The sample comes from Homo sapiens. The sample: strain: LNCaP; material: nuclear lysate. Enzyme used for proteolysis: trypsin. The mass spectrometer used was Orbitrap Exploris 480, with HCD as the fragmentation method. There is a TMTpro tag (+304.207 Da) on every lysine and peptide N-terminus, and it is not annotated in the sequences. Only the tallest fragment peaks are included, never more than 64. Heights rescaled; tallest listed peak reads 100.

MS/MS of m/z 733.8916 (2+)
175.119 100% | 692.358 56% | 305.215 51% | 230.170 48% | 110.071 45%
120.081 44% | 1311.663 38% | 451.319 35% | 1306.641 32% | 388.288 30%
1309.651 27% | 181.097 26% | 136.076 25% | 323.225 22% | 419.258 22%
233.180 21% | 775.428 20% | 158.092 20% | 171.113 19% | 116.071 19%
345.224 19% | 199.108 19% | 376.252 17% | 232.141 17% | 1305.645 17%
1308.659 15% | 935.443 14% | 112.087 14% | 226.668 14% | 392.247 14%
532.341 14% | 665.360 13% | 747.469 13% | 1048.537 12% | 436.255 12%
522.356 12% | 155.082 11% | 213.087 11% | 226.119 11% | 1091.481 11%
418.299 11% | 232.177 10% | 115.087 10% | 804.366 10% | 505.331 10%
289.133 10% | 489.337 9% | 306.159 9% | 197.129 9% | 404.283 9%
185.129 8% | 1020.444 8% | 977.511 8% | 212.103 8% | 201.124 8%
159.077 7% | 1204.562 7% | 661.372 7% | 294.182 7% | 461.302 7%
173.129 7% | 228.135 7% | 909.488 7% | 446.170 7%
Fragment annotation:
m/z 175.119: y1 +R
m/z 306.159: y2 +M
m/z 692.358: y6
m/z 935.443: y9 +AGD
m/z 419.258: b1 +N
m/z 532.341: b2 +L
m/z 775.428: b5 +AGD
m/z 977.511: b7 +VC
m/z 1048.537: b8 +A
m/z 158.092: y1-NH3
m/z 289.133: y2-NH3
m/z 112.087: R-NH3 immonium
m/z 305.215: cleaved tag
Best candidate: NLAGDVCAIMR - confident
Chemical formula: C55[13C]7H108N16[15N]2O18S2
Theoretical neutral mass: 1465.7706 Da
Mass error: -1.3 ppm
Cleavages seen: 7 of 10
Taxon: Homo sapiens